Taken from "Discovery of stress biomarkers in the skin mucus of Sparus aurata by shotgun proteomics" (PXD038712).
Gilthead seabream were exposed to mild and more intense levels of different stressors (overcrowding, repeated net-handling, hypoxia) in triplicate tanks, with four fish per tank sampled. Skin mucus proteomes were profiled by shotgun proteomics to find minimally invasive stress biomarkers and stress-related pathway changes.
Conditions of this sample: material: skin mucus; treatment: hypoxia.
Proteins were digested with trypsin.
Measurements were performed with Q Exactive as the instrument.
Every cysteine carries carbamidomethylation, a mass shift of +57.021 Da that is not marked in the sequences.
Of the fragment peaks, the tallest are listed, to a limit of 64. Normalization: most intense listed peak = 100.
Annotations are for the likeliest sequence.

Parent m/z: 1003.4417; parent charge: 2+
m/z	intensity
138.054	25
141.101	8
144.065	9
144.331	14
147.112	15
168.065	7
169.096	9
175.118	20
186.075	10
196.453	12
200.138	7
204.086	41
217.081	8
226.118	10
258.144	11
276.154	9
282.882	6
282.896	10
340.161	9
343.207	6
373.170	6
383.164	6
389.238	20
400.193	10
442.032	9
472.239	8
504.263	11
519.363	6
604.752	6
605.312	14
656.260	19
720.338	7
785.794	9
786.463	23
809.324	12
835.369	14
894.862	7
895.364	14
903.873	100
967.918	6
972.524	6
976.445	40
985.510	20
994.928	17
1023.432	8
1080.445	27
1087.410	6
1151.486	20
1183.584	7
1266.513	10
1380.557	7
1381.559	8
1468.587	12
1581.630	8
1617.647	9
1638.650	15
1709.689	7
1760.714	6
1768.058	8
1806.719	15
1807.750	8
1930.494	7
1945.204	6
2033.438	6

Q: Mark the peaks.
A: 147.112 y1, 276.154 y2, 389.238 y3, 504.263 y4, 605.312 y5, 720.338 y6, 835.369 y7, 1023.432 y9, 1080.445 y10, 1151.486 y11, 1266.513 y12, 1380.557 y13, 1581.630 y15, 1638.650 y16, 1709.689 y17, 903.873 y18++, 967.918 y19++, 200.138 b2, 1617.647 b17, 809.324 b17++, 258.144 y2-H2O, 894.862 y18-H2O++, 895.364 y18-NH3++, 994.928 p-NH3++, 141.101 PA-CO internal, 169.096 PA internal, 217.081 DT internal, 226.118 PAG internal, 340.161 PAGN internal, 1381.559 y13 M+1

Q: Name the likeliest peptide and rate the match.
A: AKPAGNSNDAGGMDDTDLEK 99%

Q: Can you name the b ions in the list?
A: b2 and b17.

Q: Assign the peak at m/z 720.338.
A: At m/z 720.338: y6, corresponding to the last 6 residues (DTDLEK), charge 1+.